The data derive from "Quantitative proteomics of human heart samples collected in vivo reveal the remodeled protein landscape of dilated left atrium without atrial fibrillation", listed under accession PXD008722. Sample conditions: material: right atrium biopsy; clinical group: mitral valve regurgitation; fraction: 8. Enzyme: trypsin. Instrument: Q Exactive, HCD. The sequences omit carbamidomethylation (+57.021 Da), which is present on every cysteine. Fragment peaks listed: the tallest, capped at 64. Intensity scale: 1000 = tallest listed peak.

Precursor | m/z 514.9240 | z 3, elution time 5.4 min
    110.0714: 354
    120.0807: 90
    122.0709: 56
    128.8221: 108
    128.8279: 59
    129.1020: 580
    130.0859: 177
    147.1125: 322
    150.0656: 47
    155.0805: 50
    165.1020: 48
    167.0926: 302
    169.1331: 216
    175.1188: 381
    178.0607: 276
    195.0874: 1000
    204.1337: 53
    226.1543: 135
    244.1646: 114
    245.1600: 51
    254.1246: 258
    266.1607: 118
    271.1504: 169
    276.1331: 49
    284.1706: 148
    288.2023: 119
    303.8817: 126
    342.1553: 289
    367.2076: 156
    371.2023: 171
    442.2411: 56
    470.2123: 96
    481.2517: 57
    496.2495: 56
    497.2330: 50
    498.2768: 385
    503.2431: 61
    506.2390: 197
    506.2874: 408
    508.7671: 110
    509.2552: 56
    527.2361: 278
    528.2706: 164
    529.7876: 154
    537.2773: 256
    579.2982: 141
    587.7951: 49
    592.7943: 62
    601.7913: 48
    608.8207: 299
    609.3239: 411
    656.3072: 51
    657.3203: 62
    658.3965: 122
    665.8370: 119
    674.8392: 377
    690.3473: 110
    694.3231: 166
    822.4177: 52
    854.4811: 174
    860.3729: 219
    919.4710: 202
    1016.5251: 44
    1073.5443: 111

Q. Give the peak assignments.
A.
Imm-H	110.0714
Imm-F	120.0807
y1-H2O	129.1020
y1-NH3	130.0859
y1	147.1125
int GP	155.0805
a2	167.0926
b2	195.0874
int PK	226.1543
y2-H2O	266.1607
int FQ	276.1331
y2	284.1706
b3	342.1553
y4	442.2411
b4	470.2123
y9^2+	508.7671
b5	527.2361
y10-H2O^2+	528.2706
y10^2+	537.2773
y5	579.2982
y11-NH3^2+	592.7943
y12-H2O^2+	665.8370
y12^2+	674.8392
y6	694.3231
y7	822.4177
y8	919.4710
y9	1016.5251
y10	1073.5443

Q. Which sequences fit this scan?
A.
1) GHFQGPPKDHSAHK, 0.99

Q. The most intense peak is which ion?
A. Identity of m/z 195.0874: b2 - the first 2 residues (GH), charge 1+.

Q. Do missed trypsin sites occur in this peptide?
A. 1 in total, after K8.

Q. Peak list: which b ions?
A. b2, b3, b4 and b5.

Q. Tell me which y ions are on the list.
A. y1, y2, y4, y5, y6, y7, y8, y9, y10 and y12.